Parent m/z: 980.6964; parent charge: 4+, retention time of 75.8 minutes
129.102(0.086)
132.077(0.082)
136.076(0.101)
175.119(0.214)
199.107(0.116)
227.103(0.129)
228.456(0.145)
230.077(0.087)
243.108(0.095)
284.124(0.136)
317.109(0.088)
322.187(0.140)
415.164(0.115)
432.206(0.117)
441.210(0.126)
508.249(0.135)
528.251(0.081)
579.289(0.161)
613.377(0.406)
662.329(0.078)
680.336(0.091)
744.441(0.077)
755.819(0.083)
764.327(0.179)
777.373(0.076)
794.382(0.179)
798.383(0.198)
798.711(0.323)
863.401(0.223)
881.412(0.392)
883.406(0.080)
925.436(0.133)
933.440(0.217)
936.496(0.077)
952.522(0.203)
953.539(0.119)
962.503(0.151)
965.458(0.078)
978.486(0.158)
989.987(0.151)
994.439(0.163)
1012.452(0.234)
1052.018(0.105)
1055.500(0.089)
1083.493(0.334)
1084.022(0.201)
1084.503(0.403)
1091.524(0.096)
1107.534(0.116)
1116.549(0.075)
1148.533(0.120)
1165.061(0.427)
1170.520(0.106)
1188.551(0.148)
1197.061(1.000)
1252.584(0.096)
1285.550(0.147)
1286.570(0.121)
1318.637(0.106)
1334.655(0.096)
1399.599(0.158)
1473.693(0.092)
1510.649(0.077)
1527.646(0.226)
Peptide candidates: {"ALHGEATNSMASDNQPEGMISESLDNLESMM(ox)PNKVR": "toss-up", "ALHGEATNSMASDNQPEGMISESLDNLESM(ox)MPNKVR": "toss-up"}
Protein: Double-stranded RNA-specific adenosine deaminase (ADAR, P55265)
Protein's organism: Homo sapiens
Measured neutral mass: 3918.756 Da
Assigned peaks for the first candidate: 1197.061 y21(2+), 1165.061 y21-64(2+), 613.377 y5, 1084.503 b11 13C, 881.412 b9, 1083.493 b11, 798.711 y21(3+) 13C, 1012.452 b10, 1527.646 b15, 863.401 b9-18, 933.440 y16(2+), 175.119 y1, 1084.022 y19(2+), 798.383 y21(3+), 764.327 b15(2+), 794.382 b8, 994.439 b10-18, 579.289 b6, 978.486 y8, 1399.599 b14, 989.987 y17(2+), 1188.551 y21-17(2+), 1285.550 b13, 322.187 b3, 284.124 int(PEG), 508.249 b5, 227.103 int(PE), 441.210 b9(2+), 1148.533 y20(2+), 432.206 b9-18(2+), 199.107 int(PE-28), 1107.534 y9, 415.164 int(PEGM), 1170.520 b12, 1052.018 y19-64(2+), 1252.584 y22-17(2+), 1334.655 y11, 243.108 int(NQ), 680.336 b7, 1055.500 y18(2+), 317.109 int(SDN), 230.077 int(DN), 755.819 b15-17(2+), 528.251 int(PEGMI), 662.329 b7-18

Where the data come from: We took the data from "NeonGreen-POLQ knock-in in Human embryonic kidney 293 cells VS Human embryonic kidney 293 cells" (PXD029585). The biological source of the sample is Homo sapiens. Sample details: strain: HEK-293T; material: nuclear extract; extract: mNeonGreen-Trap immunoprecipitation. Protease for the digest: trypsin. Note that the data were acquired on Orbitrap Exploris 480 with HCD fragmentation.